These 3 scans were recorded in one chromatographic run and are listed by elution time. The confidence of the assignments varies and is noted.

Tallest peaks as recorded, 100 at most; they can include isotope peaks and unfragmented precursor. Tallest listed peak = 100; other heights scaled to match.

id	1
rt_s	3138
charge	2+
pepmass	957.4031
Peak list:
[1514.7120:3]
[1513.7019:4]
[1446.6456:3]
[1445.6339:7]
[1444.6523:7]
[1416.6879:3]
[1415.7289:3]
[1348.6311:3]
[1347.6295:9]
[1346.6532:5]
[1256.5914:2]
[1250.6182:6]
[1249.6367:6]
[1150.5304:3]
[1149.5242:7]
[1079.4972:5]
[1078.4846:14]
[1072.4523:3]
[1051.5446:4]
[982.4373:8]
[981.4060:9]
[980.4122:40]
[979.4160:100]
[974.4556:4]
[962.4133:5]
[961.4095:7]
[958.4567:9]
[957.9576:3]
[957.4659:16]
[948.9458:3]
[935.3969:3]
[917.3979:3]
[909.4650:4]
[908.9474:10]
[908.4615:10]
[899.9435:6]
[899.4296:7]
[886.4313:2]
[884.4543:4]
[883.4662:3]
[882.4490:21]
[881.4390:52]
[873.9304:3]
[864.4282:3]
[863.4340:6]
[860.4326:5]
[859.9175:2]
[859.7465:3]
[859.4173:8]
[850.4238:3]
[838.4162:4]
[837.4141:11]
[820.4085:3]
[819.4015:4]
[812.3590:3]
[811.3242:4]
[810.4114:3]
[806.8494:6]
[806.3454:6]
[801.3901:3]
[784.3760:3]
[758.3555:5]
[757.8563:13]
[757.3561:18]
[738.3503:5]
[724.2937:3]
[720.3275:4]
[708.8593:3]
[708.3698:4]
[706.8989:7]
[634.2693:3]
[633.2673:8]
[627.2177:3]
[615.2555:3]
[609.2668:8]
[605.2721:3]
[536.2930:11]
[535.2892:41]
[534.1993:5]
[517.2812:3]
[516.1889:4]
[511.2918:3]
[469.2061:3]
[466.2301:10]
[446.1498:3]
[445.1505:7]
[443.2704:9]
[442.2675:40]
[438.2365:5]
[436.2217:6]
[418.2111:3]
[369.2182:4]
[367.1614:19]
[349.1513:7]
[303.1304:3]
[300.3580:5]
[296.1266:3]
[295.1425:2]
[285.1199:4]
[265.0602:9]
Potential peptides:
- SSQPS[Phospho]PTAVPASDS[Phospho]PPTK, 99%
Peaks accounted for:
265.0602: PS[Phospho] internal
285.1199: b3-H2O
303.1304: b3
442.2675: y4
443.2704: y4 13C
469.2061: b5-H3PO4
511.2918: y5-H3PO4
534.1993: PS[Phospho]PTA internal
609.2668: y5
633.2673: PS[Phospho]PTAV internal
634.2693: PS[Phospho]PTAV internal 13C
724.2937: y6
738.3503: b8-H3PO4
757.3561: y15-H3PO4++
757.8563: y15-H3PO4++ 13C
758.3555: y15-H3PO4++ 13C2
806.3454: y15++
806.8494: y15++ 13C
811.3242: y7
837.4141: b9-H3PO4
838.4162: b9-H3PO4 13C
881.4390: y9-H3PO4
882.4490: y9-H3PO4 13C
935.3969: b9
961.4095: y9-H2O
962.4133: y9-H2O 13C
979.4160: y9
980.4122: y9 13C
1051.5446: y11-H3PO4
1078.4846: y10
1079.4972: y10 13C
1149.5242: y11
1150.5304: y11 13C
1249.6367: y13-H3PO4
1347.6295: y13
1348.6311: y13 13C
1513.7019: y15-H3PO4
1514.7120: y15-H3PO4 13C

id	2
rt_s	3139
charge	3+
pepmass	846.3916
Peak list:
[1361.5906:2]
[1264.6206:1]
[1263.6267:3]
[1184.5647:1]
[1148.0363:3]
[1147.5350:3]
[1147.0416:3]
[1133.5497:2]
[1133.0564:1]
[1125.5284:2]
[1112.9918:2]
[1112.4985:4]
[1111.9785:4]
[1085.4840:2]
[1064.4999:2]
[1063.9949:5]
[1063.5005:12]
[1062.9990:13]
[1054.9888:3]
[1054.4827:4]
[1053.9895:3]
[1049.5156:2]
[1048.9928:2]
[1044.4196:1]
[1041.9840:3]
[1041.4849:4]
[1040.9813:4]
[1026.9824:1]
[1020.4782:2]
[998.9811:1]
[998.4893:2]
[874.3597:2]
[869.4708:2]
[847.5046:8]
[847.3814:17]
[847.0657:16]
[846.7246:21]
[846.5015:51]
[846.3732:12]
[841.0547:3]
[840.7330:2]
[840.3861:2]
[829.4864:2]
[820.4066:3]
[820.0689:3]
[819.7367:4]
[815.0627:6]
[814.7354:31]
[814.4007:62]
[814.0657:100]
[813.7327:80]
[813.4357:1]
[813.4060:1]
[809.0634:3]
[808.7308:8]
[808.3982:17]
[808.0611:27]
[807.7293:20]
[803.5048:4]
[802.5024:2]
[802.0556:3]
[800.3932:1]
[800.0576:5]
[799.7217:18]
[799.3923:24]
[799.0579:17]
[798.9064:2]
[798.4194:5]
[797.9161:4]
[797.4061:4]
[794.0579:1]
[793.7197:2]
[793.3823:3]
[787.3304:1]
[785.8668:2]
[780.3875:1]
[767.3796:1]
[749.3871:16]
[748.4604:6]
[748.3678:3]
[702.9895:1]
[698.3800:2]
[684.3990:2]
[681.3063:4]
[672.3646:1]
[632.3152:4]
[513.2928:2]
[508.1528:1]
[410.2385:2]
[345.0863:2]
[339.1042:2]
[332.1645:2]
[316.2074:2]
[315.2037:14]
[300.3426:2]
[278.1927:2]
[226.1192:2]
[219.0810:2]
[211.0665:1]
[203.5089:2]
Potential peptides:
- RNEEEESTS[Phospho]QIERPLSQEPAK, 70%
- RNEEEEST[Phospho]SQIERPLSQEPAK, 25%
Peaks accounted for (best match):
315.2037: y3
316.2074: y3 13C
513.2928: y9++
698.3800: y12++
785.8668: b13-H3PO4++
787.3304: b6
813.7327: precursor-H3PO4+++
814.0657: precursor-H3PO4+++ 13C
814.4007: precursor-H3PO4+++ 13C2
814.7354: precursor-H3PO4+++ 13C3
840.3861: precursor-H2O+++
869.4708: y8
874.3597: b7
998.4893: b17-H3PO4++
1020.4782: y18-H3PO4++
1044.4196: b9-H3PO4
1062.9990: b18-H3PO4++
1063.5005: b18-H3PO4++ 13C
1063.9949: b18-H3PO4++ 13C2
1064.4999: b18-H3PO4++ 13C3
1111.9785: b18++
1147.0416: b20-H3PO4++
1147.5350: b20-H3PO4++ 13C
1148.0363: b20-H3PO4++ 13C2

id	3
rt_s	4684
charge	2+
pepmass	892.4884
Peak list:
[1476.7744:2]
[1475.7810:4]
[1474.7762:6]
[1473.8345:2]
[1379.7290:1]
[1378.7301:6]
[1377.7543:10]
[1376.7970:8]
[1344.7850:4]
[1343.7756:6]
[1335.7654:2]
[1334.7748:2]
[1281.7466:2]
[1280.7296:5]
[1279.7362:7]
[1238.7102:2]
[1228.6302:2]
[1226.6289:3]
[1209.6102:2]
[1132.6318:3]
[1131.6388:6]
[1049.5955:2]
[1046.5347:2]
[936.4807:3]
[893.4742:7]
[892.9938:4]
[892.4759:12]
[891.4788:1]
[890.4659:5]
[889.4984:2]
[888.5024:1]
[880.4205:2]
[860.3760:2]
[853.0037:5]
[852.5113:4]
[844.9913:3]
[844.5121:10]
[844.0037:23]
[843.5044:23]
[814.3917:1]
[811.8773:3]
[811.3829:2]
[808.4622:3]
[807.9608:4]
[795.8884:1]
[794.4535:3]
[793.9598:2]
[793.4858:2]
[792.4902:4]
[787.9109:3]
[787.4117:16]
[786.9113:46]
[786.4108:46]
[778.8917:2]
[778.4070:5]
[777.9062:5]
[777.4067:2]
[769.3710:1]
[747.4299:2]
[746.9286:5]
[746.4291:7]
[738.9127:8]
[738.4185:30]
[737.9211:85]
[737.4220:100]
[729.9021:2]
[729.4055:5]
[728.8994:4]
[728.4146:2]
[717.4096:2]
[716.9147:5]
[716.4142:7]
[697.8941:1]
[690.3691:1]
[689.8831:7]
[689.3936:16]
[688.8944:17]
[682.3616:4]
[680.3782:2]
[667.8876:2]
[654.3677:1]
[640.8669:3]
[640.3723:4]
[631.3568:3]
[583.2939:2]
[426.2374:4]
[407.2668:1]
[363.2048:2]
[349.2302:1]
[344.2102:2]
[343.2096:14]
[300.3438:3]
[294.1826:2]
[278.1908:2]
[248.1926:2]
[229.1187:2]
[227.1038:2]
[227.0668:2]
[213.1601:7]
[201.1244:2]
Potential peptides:
- VLPPPAGYVPIRT[Phospho]PAR, 99%
Peaks accounted for:
213.1601: b2
343.2096: y3
344.2102: y3 13C
363.2048: PPPA internal
407.2668: b4
640.3723: y12-H3PO4++
688.8944: y13-H3PO4++
689.3936: y13-H3PO4++ 13C
737.4220: y14-H3PO4++
737.9211: y14-H3PO4++ 13C
738.4185: y14-H3PO4++ 13C2
777.4067: y14-H2O++
777.9062: y14-NH3++
778.4070: y14-NH3++ 13C
786.4108: y14++
786.9113: y14++ 13C
787.4117: y14++ 13C2
787.9109: y14++ 13C3
792.4902: y7-H3PO4
793.9598: y15-H3PO4++
843.5044: precursor-H3PO4++
844.0037: precursor-H3PO4++ 13C
844.5121: precursor-H3PO4++ 13C2
890.4659: y7
1209.6102: y10
1279.7362: y12-H3PO4
1280.7296: y12-H3PO4 13C
1343.7756: b13-H3PO4
1344.7850: b13-H3PO4 13C
1376.7970: y13-H3PO4
1473.8345: y14-H3PO4
1474.7762: y13
1475.7810: y13 13C
1476.7744: y13 13C2

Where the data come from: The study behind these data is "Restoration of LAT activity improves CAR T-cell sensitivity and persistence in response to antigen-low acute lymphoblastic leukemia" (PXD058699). Organism: Homo sapiens. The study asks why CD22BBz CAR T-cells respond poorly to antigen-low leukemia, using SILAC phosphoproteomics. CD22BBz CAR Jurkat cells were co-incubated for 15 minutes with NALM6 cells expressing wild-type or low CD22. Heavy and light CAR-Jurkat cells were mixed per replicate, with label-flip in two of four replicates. SDS/TCEP lysis, SP3 digestion with Lys-C/trypsin, TiO2 then Fe-NTA phosphopeptide enrichment, high-pH C18 fractionation into 12 concatenated fractions; SILAC (light/medium/heavy) analysed on Q Exactive HF-X. Experimental condition: strain: Jurkat (CD22BBz CAR clone) co-incubated with NALM6; material: cells; time: 15 min co-incubation; extract: phosphopeptides (TiO2 and Fe-NTA enrichment); fraction: high pH fraction 11. Proteins were subjected to digestion with trypsin. Acquisition details: instrument Q Exactive HF-X, fragmentation HCD.